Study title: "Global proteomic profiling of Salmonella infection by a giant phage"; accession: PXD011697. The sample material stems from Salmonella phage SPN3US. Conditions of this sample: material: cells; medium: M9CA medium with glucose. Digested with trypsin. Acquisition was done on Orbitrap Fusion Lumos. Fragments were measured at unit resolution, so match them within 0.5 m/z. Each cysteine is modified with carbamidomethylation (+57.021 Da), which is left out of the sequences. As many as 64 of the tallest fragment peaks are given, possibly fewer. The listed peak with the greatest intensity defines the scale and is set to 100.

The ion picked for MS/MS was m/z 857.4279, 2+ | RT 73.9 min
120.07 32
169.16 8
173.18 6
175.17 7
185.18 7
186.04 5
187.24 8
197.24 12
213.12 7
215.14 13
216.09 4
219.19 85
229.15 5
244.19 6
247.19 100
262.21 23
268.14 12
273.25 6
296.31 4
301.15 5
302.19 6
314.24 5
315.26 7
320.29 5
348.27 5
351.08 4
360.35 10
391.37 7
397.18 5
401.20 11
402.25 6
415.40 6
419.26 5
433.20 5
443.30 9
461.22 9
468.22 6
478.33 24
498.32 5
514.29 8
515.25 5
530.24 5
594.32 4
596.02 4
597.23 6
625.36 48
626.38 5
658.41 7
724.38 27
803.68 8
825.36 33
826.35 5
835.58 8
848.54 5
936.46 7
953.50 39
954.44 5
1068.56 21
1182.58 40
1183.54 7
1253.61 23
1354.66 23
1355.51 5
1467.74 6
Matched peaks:
m/z 175.17: y1
m/z 219.19: a2
m/z 229.15: b2-H2O
m/z 244.19: y2-H2O
m/z 247.19: b2
m/z 262.21: y2
m/z 360.35: b3
m/z 391.37: y3
m/z 443.30: b4-H2O
m/z 461.22: b4 or y4-NH3
m/z 468.22: y8-H2O²⁺
m/z 478.33: y4
m/z 514.29: b5-H2O
m/z 625.36: y5
m/z 626.38: y5 isotope
m/z 724.38: y6
m/z 825.36: y7
m/z 826.35: y7 isotope
m/z 848.54: prec-H2O²⁺
m/z 936.46: y8-NH3
m/z 953.50: y8
m/z 954.44: y8 isotope
m/z 1068.56: y9
m/z 1182.58: y10
m/z 1183.54: y10 isotope
m/z 1253.61: y11
m/z 1354.66: y12
m/z 1355.51: y12 isotope
m/z 1467.74: y13
Interpretation: FVITANDQTVFSESR
Chance of being right: 99%
Competing matches: n/a
Modifications: none; Molecular formula: C75H116N20O26; Theoretical neutral mass: 1712.8370 Da; Matched intensity: 70%; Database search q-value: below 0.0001; Measured neutral mass: 1712.841 Da